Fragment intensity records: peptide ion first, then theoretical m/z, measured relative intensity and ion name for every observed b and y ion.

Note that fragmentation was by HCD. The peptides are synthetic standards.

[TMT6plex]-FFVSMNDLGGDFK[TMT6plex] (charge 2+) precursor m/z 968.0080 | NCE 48
376.28 / 22 y1
377.24 / 100 b1
523.34 / 23 y2
524.31 / 47 b2
623.38 / 14 b3
638.37 / 2 y3
695.39 / 2 y4
710.41 / 9 b4
752.41 / 4 y5
865.50 / 2 y6
1070.52 / 3 b7

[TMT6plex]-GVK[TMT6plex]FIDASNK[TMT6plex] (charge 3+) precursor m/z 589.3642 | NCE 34
287.19 / 4 b1
372.26 / 7 b3(2+)
376.28 / 7 y1
386.26 / 4 b2
445.80 / 17 b4(2+)
490.32 / 6 y2
502.34 / 20 b5(2+)
559.85 / 100 b6(2+)
577.35 / 11 y3
595.37 / 10 b7(2+)
638.89 / 5 b8(2+)
648.39 / 38 y4
690.92 / 4 y8(2+)
695.91 / 4 b9(2+)
740.45 / 2 y9(2+)
763.41 / 11 y5
876.50 / 3 y6
1023.57 / 2 y7
1118.70 / 2 b6

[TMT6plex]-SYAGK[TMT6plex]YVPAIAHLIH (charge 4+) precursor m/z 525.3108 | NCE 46
156.08 / 40 y1
235.15 / 1 y6(3+)
260.16 / 6 y4(2+)
269.16 / 12 y2
295.67 / 2 y5(2+)
317.20 / 9 b1
382.24 / 5 y3
480.27 / 18 b2
483.29 / 100 b5(2+)
519.30 / 3 y4
564.83 / 41 b6(2+)
590.34 / 3 y5
608.32 / 3 b4
614.36 / 19 b7(2+)
662.89 / 1 b8(2+)
698.41 / 5 b9(2+)
871.51 / 1 y8

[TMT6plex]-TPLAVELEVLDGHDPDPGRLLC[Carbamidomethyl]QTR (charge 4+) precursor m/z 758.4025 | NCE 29
175.12 / 2 y1
331.22 / 5 b1
541.27 / 2 y14(3+)
541.35 / 4 b3
550.80 / 100 y9(2+)
579.61 / 1 y15(3+)
612.39 / 15 b4
617.30 / 2 y16(3+)
650.33 / 1 y17(3+)
656.84 / 23 y11(2+)
711.46 / 11 b5
714.36 / 2 y12(2+)
731.04 / 1 y19(3+)
782.89 / 2 y13(2+)
790.42 / 1 y6
802.45 / 2 b13(2+)
811.40 / 12 y14(2+)
840.50 / 20 b6
859.96 / 13 b14(2+)
868.91 / 12 y15(2+)
925.45 / 11 y16(2+)
953.59 / 4 b7
966.00 / 27 b16(2+)
974.99 / 7 y17(2+)
1039.51 / 5 y18(2+)
1082.63 / 9 b8
1096.05 / 2 y19(2+)
1100.60 / 8 y9
1160.57 / 1 y20(2+)
1181.70 / 4 b9
1294.78 / 1 b10
1312.68 / 2 y11
1409.81 / 2 b11
1466.83 / 1 b12

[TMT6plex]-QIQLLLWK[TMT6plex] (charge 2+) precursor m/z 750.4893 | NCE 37
358.23 / 100 b1
376.28 / 69 y1
471.31 / 47 b2
562.36 / 83 y2
599.37 / 76 b3
675.44 / 55 y3
712.46 / 66 b4
788.52 / 40 y4
825.54 / 77 b5
901.61 / 28 y5
938.62 / 58 b6
1029.67 / 29 y6
1124.70 / 9 b7
1142.75 / 32 y7

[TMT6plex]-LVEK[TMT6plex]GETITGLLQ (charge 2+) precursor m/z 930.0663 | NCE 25
147.08 / 6 y1
260.16 / 8 y2
343.25 / 3 b1
430.27 / 1 y4
442.32 / 2 b2
531.31 / 4 y5
557.85 / 3 b6(2+)
571.37 / 3 b3
608.37 / 3 b7(2+)
664.91 / 8 b8(2+)
715.44 / 10 b9(2+)
743.95 / 14 b10(2+)
800.49 / 61 b11(2+)
857.03 / 100 b12(2+)
928.62 / 2 b4
1114.69 / 1 b6
1288.77 / 1 y10
1328.82 / 3 b8
1429.87 / 2 b9
1599.97 / 1 b11

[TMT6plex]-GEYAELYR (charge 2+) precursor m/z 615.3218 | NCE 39
175.12 / 100 y1
287.19 / 10 b1
326.18 / 1 y5(2+)
338.18 / 10 y2
416.23 / 32 b2
451.27 / 40 y3
579.30 / 29 b3
580.31 / 10 y4
650.33 / 42 b4
651.35 / 17 y5
779.38 / 99 b5
814.41 / 17 y6
892.46 / 32 b6
943.45 / 4 y7
1055.52 / 11 b7

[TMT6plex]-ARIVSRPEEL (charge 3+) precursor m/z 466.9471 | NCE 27
132.10 / 69 y1
229.16 / 100 b2(2+)
261.14 / 7 y2
285.70 / 7 b3(2+)
301.21 / 4 b1
335.23 / 5 b4(2+)
378.75 / 5 b5(2+)
456.80 / 55 b6(2+)
457.31 / 38 b2
487.24 / 24 y4
569.85 / 5 b8(2+)
730.37 / 25 y6
829.44 / 16 y7
942.53 / 15 y8

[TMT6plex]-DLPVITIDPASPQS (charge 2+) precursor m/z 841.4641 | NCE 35
234.11 / 13 y2
331.16 / 100 y3
345.20 / 21 b1
418.19 / 15 y4
458.28 / 42 b2
555.33 / 10 b3
586.28 / 11 y6
654.40 / 46 b4
767.49 / 43 b5
868.53 / 30 b6
981.62 / 12 b7
1096.65 / 54 b8
1264.73 / 5 b10
1351.77 / 3 b11

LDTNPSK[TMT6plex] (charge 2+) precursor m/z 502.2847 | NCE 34
229.12 / 15 b2
330.17 / 6 b3
337.71 / 6 y4(2+)
376.28 / 12 y1
444.21 / 3 b4
463.31 / 14 y2
560.36 / 100 y3
674.40 / 8 y4
775.45 / 3 y5

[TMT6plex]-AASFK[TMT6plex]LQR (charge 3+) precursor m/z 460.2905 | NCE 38
175.12 / 68 y1
301.21 / 10 b1
303.18 / 5 y2
372.24 / 9 b2
387.26 / 2 y4(2+)
416.26 / 5 y3
459.28 / 21 b3
482.31 / 100 b5(2+)
504.31 / 6 y6(2+)
538.85 / 35 b6(2+)
539.83 / 21 y7(2+)
602.88 / 33 b7(2+)
606.34 / 6 b4

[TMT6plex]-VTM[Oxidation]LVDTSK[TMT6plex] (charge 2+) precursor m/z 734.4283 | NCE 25
329.24 / 57 b1
376.28 / 14 y1
430.29 / 14 b2
564.36 / 100 y3
679.38 / 29 y4
778.45 / 14 y5
789.47 / 14 b5
904.50 / 57 b6
1139.62 / 29 y8

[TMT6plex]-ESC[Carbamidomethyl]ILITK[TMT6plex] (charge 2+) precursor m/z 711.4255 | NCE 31
359.21 / 61 b1
376.28 / 57 y1
446.24 / 25 b2
477.32 / 100 y2
590.41 / 65 y3
606.28 / 42 b3
703.49 / 72 y4
719.36 / 72 b4
816.58 / 27 y5
832.44 / 84 b5
945.53 / 80 b6
976.61 / 23 y6
1046.58 / 33 b7
1063.64 / 65 y7